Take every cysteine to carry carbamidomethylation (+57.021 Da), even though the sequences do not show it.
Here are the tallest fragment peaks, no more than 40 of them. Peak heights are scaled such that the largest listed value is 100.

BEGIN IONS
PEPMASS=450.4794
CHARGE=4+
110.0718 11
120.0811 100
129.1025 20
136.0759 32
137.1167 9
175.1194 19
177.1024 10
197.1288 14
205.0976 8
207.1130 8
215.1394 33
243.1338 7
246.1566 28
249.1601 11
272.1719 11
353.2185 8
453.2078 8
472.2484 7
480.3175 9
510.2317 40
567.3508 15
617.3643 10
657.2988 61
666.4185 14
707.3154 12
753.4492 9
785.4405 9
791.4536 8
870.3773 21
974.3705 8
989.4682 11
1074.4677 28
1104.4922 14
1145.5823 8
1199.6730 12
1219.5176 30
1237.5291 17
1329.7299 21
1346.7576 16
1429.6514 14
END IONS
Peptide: QKLPLDDLDREDDAR, probable
Chemical formula: C74H123N23O29 | Calculated mass: 1797.8857 Da | Share of listed intensity explained: 31% | Bond coverage: 6 of 14 | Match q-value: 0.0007 | Species: Gallus gallus | Order not shown by the fragments: Q1-L3, P4-L5, L8-D13
Explained peaks:
| m/z | ion |
|---|---|
| 120.0811 | b2-H2O++ |
| 175.1194 | y1 |
| 246.1566 | y2 |
| 353.2185 | b3-NH3 |
| 989.4682 | y8 |
| 1104.4922 | y9 |
| 1219.5176 | y10 |
| 1429.6514 | y12 |

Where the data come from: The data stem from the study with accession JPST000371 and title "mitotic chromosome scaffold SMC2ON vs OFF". The origin of the sample is Gallus gallus. The peptides result from digestion with trypsin. The mass spectrometer used for acquisition was LTQ Orbitrap Velos.